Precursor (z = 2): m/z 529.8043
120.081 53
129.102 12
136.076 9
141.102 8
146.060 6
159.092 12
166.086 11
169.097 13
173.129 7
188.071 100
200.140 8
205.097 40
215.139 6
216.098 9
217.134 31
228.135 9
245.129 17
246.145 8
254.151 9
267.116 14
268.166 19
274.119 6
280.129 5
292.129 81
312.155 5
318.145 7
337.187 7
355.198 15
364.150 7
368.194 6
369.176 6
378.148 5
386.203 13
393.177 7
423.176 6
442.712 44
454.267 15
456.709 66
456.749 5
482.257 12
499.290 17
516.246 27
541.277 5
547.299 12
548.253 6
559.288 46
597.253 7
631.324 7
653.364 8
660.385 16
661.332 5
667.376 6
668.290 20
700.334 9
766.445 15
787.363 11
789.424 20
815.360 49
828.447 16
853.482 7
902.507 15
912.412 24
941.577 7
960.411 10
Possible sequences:
1. GVLELVRSW (0.99)
Modifications: none
Molecular formula: C49H79N13O13
Calculated mass: 1057.5920 Da
Intensity explained: 20%
Cleavages seen: 6 of 8
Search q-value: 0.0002
From protein: Protein artemis (DCLRE1C, Q96SD1)
Species: Homo sapiens
Measured neutral mass: 1057.594 Da
Order taken from the database: G1-V2, V6-R7
Fragment assignments: 205.097 [y1]; 292.129 [y2]; 547.299 [y4]; 660.385 [y5]; 789.424 [y6]; 902.507 [y7]; 274.119 [y2-H2O]; 129.102 [a2]; 159.092 [imm(W)]

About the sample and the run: Taxonomy: Homo sapiens. Sample conditions: material: primary tumor tissue (colon); clinical group: colorectal adenocarcinoma; extract: HLA class I peptides (W6/32 immunoprecipitation). Proteolytic digestion was not part of the sample preparation. MS instrument: Orbitrap Ascend.